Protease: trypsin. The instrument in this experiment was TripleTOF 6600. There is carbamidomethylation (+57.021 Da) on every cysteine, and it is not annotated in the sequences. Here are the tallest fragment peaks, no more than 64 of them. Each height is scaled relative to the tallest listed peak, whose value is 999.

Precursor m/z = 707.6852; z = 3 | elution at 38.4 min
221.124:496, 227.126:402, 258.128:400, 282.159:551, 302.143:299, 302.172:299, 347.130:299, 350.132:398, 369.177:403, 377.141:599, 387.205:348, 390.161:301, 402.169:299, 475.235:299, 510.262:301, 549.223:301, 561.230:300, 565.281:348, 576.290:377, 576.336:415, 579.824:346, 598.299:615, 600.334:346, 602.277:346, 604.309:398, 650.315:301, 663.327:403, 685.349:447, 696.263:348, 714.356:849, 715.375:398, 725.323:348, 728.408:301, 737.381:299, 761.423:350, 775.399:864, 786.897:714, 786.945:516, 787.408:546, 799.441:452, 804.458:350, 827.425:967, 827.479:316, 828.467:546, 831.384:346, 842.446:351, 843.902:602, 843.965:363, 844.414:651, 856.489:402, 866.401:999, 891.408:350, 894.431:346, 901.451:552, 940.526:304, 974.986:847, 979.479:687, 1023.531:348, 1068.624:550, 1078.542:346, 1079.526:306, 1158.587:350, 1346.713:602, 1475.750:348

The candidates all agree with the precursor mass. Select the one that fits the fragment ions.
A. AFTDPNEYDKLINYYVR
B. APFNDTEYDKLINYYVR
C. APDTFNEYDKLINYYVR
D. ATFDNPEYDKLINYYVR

Candidate D.

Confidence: very strong
Fragment assignments: y_4 = 600.334, y_5 = 714.356, y_6 = 827.425, y_7 = 940.526, y_8 = 1068.624, y_10 = 1346.713, y_11 = 1475.750, y_12 2+ = 786.897, y_13 2+ = 843.902, y_14 2+ = 901.451, y_15 2+ = 974.986, y_15 3+ = 650.315, b_5 = 549.223, b_3-H2O = 302.143, int FDN = 377.141, int PEY = 390.161, y_12 2+ isotope = 787.408, y_13 2+ isotope = 844.414